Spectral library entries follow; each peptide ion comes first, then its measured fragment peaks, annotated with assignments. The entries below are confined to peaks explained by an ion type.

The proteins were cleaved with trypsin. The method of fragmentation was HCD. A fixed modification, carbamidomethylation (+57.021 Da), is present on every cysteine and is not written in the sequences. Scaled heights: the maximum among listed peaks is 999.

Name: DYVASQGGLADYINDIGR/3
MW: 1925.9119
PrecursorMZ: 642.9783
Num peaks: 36
158.092 31 y1-NH3
159.077 30 internal AS
171.113 39 internal VA
175.119 149 y1
187.072 31 internal AD
198.087 32 internal SQ-H2O
200.138 20 internal IN-CO
215.114 33 y2-NH3
216.097 28 internal SQ
228.134 40 internal IN
230.077 40 internal ND
232.140 193 y2
243.108 232 internal QGG
251.102 999 a2
279.097 608 b2
343.162 90 internal IND
345.224 500 y3
356.192 41 internal QGGL
378.166 246 b3
417.213 42 y7-NH3^2
443.226 27 y4-NH3
449.203 86 b4
460.253 191 y4
557.269 43 y5-NH3
574.295 839 y5
687.378 581 y6
687.833 24 y13-NH3^2
750.345 28 a8
778.342 34 b8
850.441 409 y7
965.467 446 y8
1018.498 43 y9-H2O
1036.501 372 y9
1149.592 34 y10
1206.621 41 y11
1263.638 137 y12
Chance of being right: 99%

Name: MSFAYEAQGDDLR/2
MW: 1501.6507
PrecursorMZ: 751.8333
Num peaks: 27
175.119 243 y1
191.084 106 a2
191.118 48 internal FA-CO
201.069 57 b2-H2O
207.113 104 internal SF-CO
217.099 44 internal SF-H2O
219.079 177 b2
219.112 76 internal FA
235.108 93 internal SF
265.118 49 internal YE-CO
288.135 49 internal SFA-H2O
288.202 806 y2
293.111 73 internal YE
306.144 104 internal SFA
348.137 620 b3-H2O
366.146 352 b3
403.232 216 y3
437.185 57 b4
575.279 387 y5
686.314 62 y12^2
703.336 332 y6
757.353 76 y7-NH3
774.373 999 y7
886.394 64 y8-NH3
903.413 995 y8
1066.479 987 y9
1137.510 630 y10
Chance of being right: 99%

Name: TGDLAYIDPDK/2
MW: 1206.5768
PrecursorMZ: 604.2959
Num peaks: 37
141.065 20 b2-H2O
147.113 119 y1
159.077 176 b2
185.091 18 internal DP-CO
201.124 106 internal DL-CO
207.112 27 internal AY-CO
213.087 75 internal DP
229.118 53 internal DL
235.108 26 internal AY
244.129 17 y2-H2O
249.160 24 internal YI-CO
256.093 49 b3-H2O
262.139 104 y2
274.103 687 b3
277.154 20 internal YI
286.139 56 internal GDL
300.155 18 internal DLA
328.115 14 internal DPD
341.183 79 y3-H2O
357.177 22 internal GDLA
359.192 999 y3
369.178 42 b4-H2O
387.186 52 b4
392.183 18 internal YID
430.230 14 a5
440.215 49 b5-H2O
456.209 17 y4-H2O
458.224 66 b5
463.217 51 internal DLAY
474.221 253 y4
587.305 159 y5
621.286 18 b6
750.365 310 y6
821.404 349 y7
934.479 110 y8
1049.514 59 y9
1106.535 51 y10
Chance of being right: 99%

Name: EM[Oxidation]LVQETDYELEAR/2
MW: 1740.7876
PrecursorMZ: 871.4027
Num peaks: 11
175.119 178 y1
213.086 168 b2-CH4SO
246.154 203 y2
259.074 658 b2-H2O
277.086 340 b2
372.160 999 b3-H2O
390.168 295 b3
780.392 356 y6
996.458 643 y8
1125.507 279 y9
1253.562 975 y10
Chance of being right: 99%

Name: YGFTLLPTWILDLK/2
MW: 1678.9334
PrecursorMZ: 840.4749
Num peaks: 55
147.112 34 y1
159.091 58 immonium W
177.102 14 internal GF-CO
181.098 12 internal PT-H2O
187.144 47 internal TL-CO
193.097 16 a2
197.128 25 internal TL-H2O
199.107 16 internal PT
199.180 26 internal LL-CO
205.097 27 internal GF
215.140 57 internal TL
221.092 142 b2
221.127 28 internal FT-CO
227.175 24 internal LL
231.113 62 internal FT-H2O
249.123 47 internal FT
260.197 100 y2
272.176 15 internal WI-CO
288.134 137 internal TW
300.172 32 internal WI
306.144 102 internal GFT
312.190 13 internal LPT
328.223 26 internal TLL
340.166 15 a3
342.200 25 internal ILD
344.196 55 internal FTL-H2O
362.208 29 internal FTL
367.176 100 internal PTW-H2O
368.159 69 b3
375.223 76 y3
385.187 157 internal PTW
401.218 109 internal TWI
413.256 12 internal WIL
419.231 66 internal GFTL
441.214 31 a4
451.197 163 b4-H2O
469.208 75 b4
488.307 168 y4
498.272 167 internal LPTW
514.304 38 internal TWIL
554.298 96 a5
564.280 134 b5-H2O
582.289 76 b5
601.391 97 y5
611.355 98 internal PTWIL
677.369 62 b6-H2O
726.382 258 internal PTWILD
787.474 83 y6
888.521 37 y7
967.558 53 y8-H2O
985.571 999 y8
1080.636 13 y9-H2O
1098.656 310 y9
1211.744 105 y10
1312.786 101 y11
Chance of being right: 99%

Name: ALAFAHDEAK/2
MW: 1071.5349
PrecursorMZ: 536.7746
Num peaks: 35
147.113 241 y1
157.133 999 a2
185.128 718 b2
191.117 177 internal AF-CO
200.138 25 y2-H2O
201.122 21 y2-NH3
209.103 70 internal AH
218.149 213 y2
219.112 90 internal AF
245.076 26 internal DE
253.093 120 internal HD
256.165 292 b3
290.149 34 internal AFA
300.141 32 y5^2
316.116 19 internal DEA
324.130 88 internal AHD
329.181 73 y3-H2O
335.660 67 y6^2
347.192 86 y3
356.172 40 internal FAH
364.125 31 internal HDE-H2O
382.135 106 internal HDE
409.194 162 y7^2
427.208 63 internal AFAH
444.713 133 y8^2
453.171 169 internal AHDE
462.218 180 y4
471.197 76 internal FAHD
581.268 69 y5-H2O
599.276 469 y5
611.330 24 b6
670.312 478 y6
817.382 393 y7
855.401 70 b8
888.418 698 y8
Chance of being right: 99%